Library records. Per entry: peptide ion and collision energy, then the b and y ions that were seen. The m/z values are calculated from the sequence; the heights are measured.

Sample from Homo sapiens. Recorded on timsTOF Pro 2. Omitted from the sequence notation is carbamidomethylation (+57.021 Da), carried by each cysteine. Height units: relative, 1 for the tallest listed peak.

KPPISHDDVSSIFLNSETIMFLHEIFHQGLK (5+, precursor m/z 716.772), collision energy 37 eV
436.292; 0.30 = b4
445.277; 0.26 = y4
445.722; 0.35 = b8++
495.256; 0.16 = b9++
523.324; 0.21 = b5
538.772; 0.48 = b10++
554.799; 0.31 = y9++
582.288; 0.36 = b11++
582.336; 0.17 = y5
611.341; 0.21 = y10++
638.830; 0.38 = b12++
660.383; 0.20 = b6
684.875; 0.33 = y11++
712.364; 0.36 = b13++
729.404; 0.43 = y6
750.395; 0.35 = y12++
768.906; 0.63 = b14++
775.410; 0.14 = b7
806.937; 0.29 = y13++
825.928; 0.32 = b15++
842.488; 0.07 = y7
857.461; 0.60 = y14++
890.437; 0.34 = b8
921.982; 1.00 = y15++
965.498; 0.31 = y16++
971.531; 0.17 = y8
989.505; 0.07 = b9
1022.520; 0.34 = y17++
1076.537; 0.27 = b10
1079.062; 0.28 = y18++
1108.590; 0.23 = y9
1152.596; 0.18 = y19++
1163.569; 0.28 = b11
1221.674; 0.29 = y10
1276.653; 0.22 = b12
1368.742; 0.25 = y11
1423.722; 0.19 = b13

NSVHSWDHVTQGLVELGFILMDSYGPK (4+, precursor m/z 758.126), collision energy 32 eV
301.187; 0.45 = y3
482.207; 0.70 = b8++
512.263; 0.47 = y9++
531.741; 0.55 = b9++
551.282; 0.43 = y5
585.797; 0.20 = y10++
666.309; 0.61 = y6
674.805; 0.67 = b12++
731.347; 0.57 = b13++
780.881; 0.46 = b14++
797.350; 0.77 = y7
845.403; 0.40 = b15++
901.945; 0.55 = b16++
910.434; 0.74 = y8
930.455; 1.00 = b17++
1003.990; 0.53 = b18++
1023.518; 0.26 = y9
1060.532; 0.52 = b19++
1117.074; 0.05 = b20++
1163.523; 0.07 = b10
1170.586; 0.25 = y10
1227.608; 0.20 = y11
1340.692; 0.29 = y12
1469.734; 0.38 = y13

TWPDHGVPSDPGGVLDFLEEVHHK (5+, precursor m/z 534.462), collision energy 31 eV
284.172; 0.59 = y2
421.231; 1.00 = y3
445.711; 0.60 = b8++
446.238; 0.97 = y7++
519.772; 0.68 = y8++
520.299; 0.42 = y4
633.828; 0.77 = y10++
649.342; 0.47 = y5
683.362; 0.50 = y11++
711.872; 0.56 = y12++
778.384; 0.72 = y6
788.910; 0.56 = y14++
793.363; 0.90 = b7
891.468; 0.75 = y7
1038.537; 0.72 = y8
1092.474; 0.38 = b10
1153.564; 0.44 = y9
1266.648; 0.45 = y10
1422.738; 0.47 = y12

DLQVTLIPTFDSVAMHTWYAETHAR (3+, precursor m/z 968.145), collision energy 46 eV
357.177; 1.00 = b3
456.245; 0.64 = b4
557.293; 0.71 = b5
670.377; 0.68 = b6
684.342; 0.30 = y6
783.461; 0.73 = b7
830.388; 0.46 = y14++
847.406; 0.07 = y7
961.436; 0.34 = y16++
1033.485; 0.27 = y8
1060.486; 0.32 = y18++
1117.028; 0.94 = y19++
1134.533; 0.58 = y9
1173.570; 0.49 = y20++
1224.094; 0.37 = y21++
1273.628; 0.61 = y22++
1473.669; 0.27 = y12

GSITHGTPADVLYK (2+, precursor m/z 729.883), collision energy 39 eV
310.176; 0.07 = y2
359.193; 0.67 = b4
423.260; 0.07 = y3
654.321; 1.00 = b7
906.493; 0.36 = y8
937.437; 0.64 = b10
963.515; 0.50 = y9
1036.506; 0.20 = b11
1100.573; 0.36 = y10
1149.590; 0.35 = b12
1312.653; 0.39 = b13